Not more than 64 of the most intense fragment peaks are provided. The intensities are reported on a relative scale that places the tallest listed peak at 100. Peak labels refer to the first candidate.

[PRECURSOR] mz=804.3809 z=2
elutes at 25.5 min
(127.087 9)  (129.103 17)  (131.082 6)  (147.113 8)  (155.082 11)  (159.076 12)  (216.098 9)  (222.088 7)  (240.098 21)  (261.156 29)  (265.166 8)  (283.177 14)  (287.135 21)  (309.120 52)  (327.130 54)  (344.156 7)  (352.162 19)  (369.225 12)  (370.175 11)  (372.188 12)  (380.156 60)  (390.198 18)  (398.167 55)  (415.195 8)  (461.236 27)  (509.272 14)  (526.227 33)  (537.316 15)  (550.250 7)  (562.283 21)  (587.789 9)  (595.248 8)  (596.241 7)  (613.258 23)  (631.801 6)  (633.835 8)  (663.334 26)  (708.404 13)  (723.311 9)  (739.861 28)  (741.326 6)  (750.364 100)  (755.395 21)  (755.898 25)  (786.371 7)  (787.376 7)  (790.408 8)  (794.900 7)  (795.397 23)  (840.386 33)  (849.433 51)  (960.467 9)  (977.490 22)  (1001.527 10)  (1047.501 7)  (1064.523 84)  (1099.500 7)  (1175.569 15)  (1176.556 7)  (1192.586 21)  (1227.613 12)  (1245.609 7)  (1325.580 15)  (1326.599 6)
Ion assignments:
147.113: y1 +K
261.156: y2 +N
390.198: y3 +E
461.236: y4 +A
562.283: y5 +T
663.334: y6 +T
750.364: y7 +S
849.433: y8 +V
977.490: y9 +Q
1064.523: y10 +S
1192.586: y11 +Q
739.861: y14^2 +QSA
129.103: y1-H2O
372.188: y3-H2O
960.467: y9-NH3
1047.501: y10-NH3
587.789: y11-H2O^2
1245.609: y12-H2O
240.098: b2-H2O
327.130: b3-H2O
398.167: b4-H2O
526.227: b5-H2O
613.258: b6-H2O
840.386: b8-H2O
131.082: internal SA-CO
159.076: internal SA
216.098: internal QS
287.135: internal QSA
344.156: internal QSQ
415.195: internal QSAQ
Potential peptides:
1. Q(+0.98)QSAQSQVSTTAENK (prob. 0.95)
Modified residues: deamidation on Q1
Formula: C63H106N20O29
Error: +2.4 ppm
Observed mass: 1606.747 Da

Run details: The specimen is from Homo sapiens. Conditions of this sample: treatment: SP1 motif DNA; method: label-free; digestion: trypsin and LysC. Peptides were produced with trypsin as the protease. These are HCD spectra.